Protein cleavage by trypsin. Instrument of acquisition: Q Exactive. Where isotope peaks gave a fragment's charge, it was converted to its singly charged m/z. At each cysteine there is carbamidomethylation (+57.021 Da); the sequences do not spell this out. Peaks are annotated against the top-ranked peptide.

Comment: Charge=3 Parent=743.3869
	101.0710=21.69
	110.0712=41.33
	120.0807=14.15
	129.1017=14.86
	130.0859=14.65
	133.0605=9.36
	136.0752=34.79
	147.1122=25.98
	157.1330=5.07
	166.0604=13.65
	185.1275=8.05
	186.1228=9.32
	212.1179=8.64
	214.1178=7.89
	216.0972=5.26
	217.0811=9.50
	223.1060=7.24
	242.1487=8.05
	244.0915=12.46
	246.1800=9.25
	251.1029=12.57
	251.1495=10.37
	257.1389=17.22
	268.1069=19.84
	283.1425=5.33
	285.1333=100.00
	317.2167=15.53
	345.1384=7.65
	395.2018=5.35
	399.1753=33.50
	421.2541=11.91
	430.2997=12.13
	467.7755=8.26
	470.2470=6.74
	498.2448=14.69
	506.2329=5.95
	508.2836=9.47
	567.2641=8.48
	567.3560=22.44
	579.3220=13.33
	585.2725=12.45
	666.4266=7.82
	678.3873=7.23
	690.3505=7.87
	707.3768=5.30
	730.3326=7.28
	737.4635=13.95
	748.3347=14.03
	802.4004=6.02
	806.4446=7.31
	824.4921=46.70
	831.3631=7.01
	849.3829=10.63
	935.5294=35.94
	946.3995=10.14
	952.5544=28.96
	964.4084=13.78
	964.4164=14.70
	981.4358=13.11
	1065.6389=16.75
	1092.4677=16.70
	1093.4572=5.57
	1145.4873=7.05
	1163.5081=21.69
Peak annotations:
101.0710: Q immonium
110.0712: H immonium
120.0807: F immonium
129.1017: y1-H2O
130.0859: y1-NH3
136.0752: Y immonium
147.1122: y1
157.1330: internal AL-CO
185.1275: internal AL
186.1228: internal NV-CO
214.1178: internal NV
216.0972: internal QS
217.0811: internal TD
223.1060: internal SY-CO
242.1487: internal LQ
244.0915: internal DQ
246.1800: y2
251.1029: internal SY
251.1495: internal HL
257.1389: a2
285.1333: b2
317.2167: y3
345.1384: internal TDQ
395.2018: internal SAVH
399.1753: b3
421.2541: internal AVHL
430.2997: y4
467.7755: y9-H2O++
470.2470: a4
498.2448: b4
567.2641: b5-H2O
567.3560: y5
585.2725: b5
666.4266: y6
730.3326: b6-H2O
737.4635: y7
748.3347: b6
824.4921: y8
849.3829: b7
935.5294: y9-NH3
946.3995: b8-H2O
952.5544: y9
964.4164: b8
1065.6389: y10
1092.4677: b9
1145.4873: b10-H2O
1163.5081: b10
Call: FHNVSYTDQALQSAVHLAVK
Certainty: 99%
Mods: none
Formula: C100H154N28O30
Monoisotopic mass: 2227.1386 Da
Mass error: +0.1 ppm
Share of listed intensity explained: 83%
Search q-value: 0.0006
Observed mass: 2227.139 Da
Order not shown by the fragments: F1-H2